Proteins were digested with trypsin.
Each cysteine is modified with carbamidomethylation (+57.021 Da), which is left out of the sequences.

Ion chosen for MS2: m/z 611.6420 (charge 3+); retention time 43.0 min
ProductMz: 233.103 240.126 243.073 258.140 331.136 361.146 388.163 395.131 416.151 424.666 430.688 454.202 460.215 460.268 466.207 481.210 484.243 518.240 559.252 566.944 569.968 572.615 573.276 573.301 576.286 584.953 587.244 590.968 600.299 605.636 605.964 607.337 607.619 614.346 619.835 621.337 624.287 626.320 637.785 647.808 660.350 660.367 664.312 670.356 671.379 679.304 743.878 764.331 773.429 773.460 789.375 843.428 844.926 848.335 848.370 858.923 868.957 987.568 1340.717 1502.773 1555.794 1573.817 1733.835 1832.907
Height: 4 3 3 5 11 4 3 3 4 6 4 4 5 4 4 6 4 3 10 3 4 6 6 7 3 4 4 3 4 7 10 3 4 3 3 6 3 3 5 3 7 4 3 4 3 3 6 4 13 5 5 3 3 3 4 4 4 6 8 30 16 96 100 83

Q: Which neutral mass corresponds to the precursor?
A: Neutral mass: 1831.904 Da; formula: (m/z − 1.00728) × 3.

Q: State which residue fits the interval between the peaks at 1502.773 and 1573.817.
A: A difference of 71.044 is observed; it matches alanine (A), residue mass 71.037.

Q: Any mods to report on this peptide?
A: Modifications to report: none.

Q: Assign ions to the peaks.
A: 460.27 y(4)+ | 660.35 y(6)+ | 773.43 y(7)+ | 987.57 y(9)+ | 619.84 y(11)++ | 670.36 y(12)++ | 1502.77 y(13)+ | 1573.82 y(14)+ | 1733.84 y(15)+ | 331.14 b(3)+ | 258.14 y(2)-H2O+ | 1555.79 y(14)-H2O+ | 605.64 precursor-H2O+++ | 605.96 precursor-NH3+++ | 1832.91 precursor+ | 454.20 int(TNHT)

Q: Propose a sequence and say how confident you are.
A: VCAYTNHTILAEALEK (very strong)

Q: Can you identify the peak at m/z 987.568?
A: The signal at m/z 987.568 corresponds to y(9)+, namely the last 9 residues (TILAEALEK), charge 1+.

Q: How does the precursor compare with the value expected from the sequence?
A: Taking 611.6452 as the calculated m/z, the error equals -5.3 ppm.

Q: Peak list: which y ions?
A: y4, y6, y7, y9, y11, y12, y13, y14 and y15.

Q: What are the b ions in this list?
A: b3.